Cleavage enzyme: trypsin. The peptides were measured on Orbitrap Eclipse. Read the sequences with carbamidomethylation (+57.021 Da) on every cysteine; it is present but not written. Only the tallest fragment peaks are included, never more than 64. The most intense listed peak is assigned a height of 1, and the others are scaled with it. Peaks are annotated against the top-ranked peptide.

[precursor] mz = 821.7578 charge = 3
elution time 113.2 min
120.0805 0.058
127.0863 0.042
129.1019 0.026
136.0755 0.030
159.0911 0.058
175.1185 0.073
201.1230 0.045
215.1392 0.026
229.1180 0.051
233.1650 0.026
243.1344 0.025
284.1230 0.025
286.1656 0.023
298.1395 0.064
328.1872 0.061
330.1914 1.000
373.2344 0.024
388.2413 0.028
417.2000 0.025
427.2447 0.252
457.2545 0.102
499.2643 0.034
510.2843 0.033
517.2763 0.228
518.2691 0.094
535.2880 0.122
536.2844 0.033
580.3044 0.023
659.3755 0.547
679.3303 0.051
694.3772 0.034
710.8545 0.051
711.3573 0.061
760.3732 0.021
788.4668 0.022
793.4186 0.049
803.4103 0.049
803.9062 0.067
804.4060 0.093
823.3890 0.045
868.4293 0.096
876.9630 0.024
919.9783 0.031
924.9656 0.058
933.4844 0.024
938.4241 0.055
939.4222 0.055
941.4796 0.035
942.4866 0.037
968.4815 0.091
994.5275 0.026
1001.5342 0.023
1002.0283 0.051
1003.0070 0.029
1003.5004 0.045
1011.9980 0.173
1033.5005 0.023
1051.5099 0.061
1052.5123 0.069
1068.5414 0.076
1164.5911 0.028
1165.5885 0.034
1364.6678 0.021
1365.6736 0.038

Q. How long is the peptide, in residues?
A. Residue count: 22.

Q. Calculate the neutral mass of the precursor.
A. Evaluating 3 × (m/z − 1.00728) gives 2462.252 Da.

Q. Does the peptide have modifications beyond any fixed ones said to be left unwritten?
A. No, none.

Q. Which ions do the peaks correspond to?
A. 175.12 is y1, 388.24 is y3, 710.85 is y12++, 803.91 is y14++, 868.43 is y15++, 924.97 is y16++, 968.48 is y17++, 1012.00 is y18++, 1068.54 is y19++, 229.12 is b2, 328.19 is b3, 243.13 is y4-H2O++, 201.12 is a2, 417.20 is int(SSLE), 136.08 is imm(Y), 711.36 is y12++ 13C, 804.41 is y14++ 13C

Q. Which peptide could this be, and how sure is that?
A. {"LDVLSSLESVPVCVGYEIDGRR": "99%"}

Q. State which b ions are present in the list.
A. b2 and b3.

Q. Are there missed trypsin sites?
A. 1 missed, following R21.

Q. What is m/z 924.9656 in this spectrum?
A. That peak, m/z 924.9656, is y16++: the last 16 residues (LESVPVCVGYEIDGRR), charge 2+.